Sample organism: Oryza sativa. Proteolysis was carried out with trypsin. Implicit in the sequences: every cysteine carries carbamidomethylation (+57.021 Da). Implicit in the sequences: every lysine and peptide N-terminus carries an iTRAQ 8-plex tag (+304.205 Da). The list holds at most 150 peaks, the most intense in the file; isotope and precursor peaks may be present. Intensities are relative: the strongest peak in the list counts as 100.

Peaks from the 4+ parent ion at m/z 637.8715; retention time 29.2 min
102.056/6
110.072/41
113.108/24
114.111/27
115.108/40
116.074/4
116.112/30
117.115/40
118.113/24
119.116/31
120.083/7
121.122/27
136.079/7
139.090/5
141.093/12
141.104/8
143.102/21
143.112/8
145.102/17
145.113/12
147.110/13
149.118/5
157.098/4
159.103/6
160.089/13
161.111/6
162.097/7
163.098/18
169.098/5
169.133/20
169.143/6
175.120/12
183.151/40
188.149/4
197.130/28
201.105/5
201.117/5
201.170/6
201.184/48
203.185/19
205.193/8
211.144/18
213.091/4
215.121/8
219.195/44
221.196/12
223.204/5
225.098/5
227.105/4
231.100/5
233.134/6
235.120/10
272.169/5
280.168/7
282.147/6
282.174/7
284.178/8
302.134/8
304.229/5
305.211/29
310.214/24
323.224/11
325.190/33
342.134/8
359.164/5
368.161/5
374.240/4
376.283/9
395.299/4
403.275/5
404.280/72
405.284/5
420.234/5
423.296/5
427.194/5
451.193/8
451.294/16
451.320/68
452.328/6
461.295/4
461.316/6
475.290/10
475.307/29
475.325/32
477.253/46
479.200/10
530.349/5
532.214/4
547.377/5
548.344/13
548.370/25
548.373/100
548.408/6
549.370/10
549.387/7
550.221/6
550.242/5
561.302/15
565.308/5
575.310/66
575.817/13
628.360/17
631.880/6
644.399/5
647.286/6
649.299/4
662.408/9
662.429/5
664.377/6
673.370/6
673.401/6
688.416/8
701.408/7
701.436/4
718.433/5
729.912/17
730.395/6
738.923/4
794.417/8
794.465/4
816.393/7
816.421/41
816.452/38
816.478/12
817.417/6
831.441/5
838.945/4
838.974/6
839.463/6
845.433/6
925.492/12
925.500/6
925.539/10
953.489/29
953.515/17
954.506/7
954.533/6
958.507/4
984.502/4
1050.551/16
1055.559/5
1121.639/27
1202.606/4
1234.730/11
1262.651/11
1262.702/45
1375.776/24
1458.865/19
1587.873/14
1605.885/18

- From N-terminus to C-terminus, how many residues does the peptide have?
  18 residues long.

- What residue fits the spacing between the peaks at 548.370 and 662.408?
  The gap is 114.038, which matches asparagine (N), residue mass 114.043.

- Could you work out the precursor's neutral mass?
  It comes to 2547.457 Da, via (m/z − 1.00728) × 4.

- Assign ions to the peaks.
  451.32: y1 +K
548.37: y2 +P
662.41: y3 +N
404.28: b1 +V
475.33: b2 +A
701.41: b4 +PE
816.45: b5 +D
953.49: b6 +H
477.25: b6++
1050.55: b7 +P
575.31: b8++ +V
1262.70: b9 +L
1375.78: b10 +L
738.92: b11++ +T
1605.89: b12 +E
838.97: b13++ +A
644.40: y3-H2O
729.91: b11-H2O++
1587.87: b12-H2O
376.28: a1
925.50: a6
302.13: int(TEA)
310.21: int(PVL)
423.30: int(PVLL)
102.06: Imm-E
110.07: Imm-H
305.21: whole tag
113.11: tag reporter
114.11: tag reporter
115.11: tag reporter
116.11: tag reporter
117.12: tag reporter
118.11: tag reporter
119.12: tag reporter
121.12: tag reporter
405.28: b1 isotope
452.33: y1 isotope
549.37: y2 isotope
575.82: b8++ isotope

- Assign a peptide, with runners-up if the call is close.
  1. VAPEDHPVLLTEAPLNPK (confidence 99%)

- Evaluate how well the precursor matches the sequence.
  Compared with the calculated m/z (637.8703), the error amounts to +1.8 ppm.

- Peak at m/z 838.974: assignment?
  m/z 838.974 = b13++; the first 13 residues (VAPEDHPVLLTEA), charge 2+.

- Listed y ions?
  y1, y2 and y3.

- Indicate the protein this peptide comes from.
  Actin (Os05g0438800, Q75HX0), residues 97 to 114.